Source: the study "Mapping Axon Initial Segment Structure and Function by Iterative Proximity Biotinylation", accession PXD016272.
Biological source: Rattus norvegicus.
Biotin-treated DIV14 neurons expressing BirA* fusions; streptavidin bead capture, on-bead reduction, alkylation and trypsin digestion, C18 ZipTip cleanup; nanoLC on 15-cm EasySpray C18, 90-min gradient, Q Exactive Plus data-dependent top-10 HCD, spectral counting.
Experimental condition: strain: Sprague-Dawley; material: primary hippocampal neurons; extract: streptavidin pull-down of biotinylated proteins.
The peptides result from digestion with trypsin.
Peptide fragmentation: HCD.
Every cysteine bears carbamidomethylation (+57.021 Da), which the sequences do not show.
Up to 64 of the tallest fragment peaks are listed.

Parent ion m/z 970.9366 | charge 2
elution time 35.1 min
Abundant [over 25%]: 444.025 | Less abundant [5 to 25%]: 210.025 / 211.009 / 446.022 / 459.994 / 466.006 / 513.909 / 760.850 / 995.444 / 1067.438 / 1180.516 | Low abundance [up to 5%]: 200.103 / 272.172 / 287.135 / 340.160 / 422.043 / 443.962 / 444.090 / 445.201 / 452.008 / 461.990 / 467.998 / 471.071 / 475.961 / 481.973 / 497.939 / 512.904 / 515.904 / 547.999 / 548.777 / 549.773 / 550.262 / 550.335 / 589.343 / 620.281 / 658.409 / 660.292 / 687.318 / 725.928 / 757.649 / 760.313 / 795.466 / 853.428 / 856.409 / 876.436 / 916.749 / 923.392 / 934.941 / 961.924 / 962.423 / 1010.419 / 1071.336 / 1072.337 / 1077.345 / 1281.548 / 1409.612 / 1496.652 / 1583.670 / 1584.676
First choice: AQSASSQTLGSSTDCSTPR [99%]
Modifications: only the fixed ones
Molecular formula: C74H125N25O34S
Cleavages seen: 12 of 18
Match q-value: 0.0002
Protein's organism: Rattus norvegicus
Precursor neutral mass: 1939.859 Da
Peak annotations: 200.103 (b2); 272.172 (y2); 287.135 (b3); 340.160 (b4-H2O); 445.201 (b5); 620.281 (y5); 660.292 (b7); 856.409 (b9-H2O); 923.392 (y8); 961.924 (parent-H2O++); 962.423 (parent-NH3++); 1010.419 (y9); 1067.438 (y10); 1180.516 (y11); 1409.612 (y13); 1496.652 (y14); 1583.670 (y15); 1584.676 (y15 13C)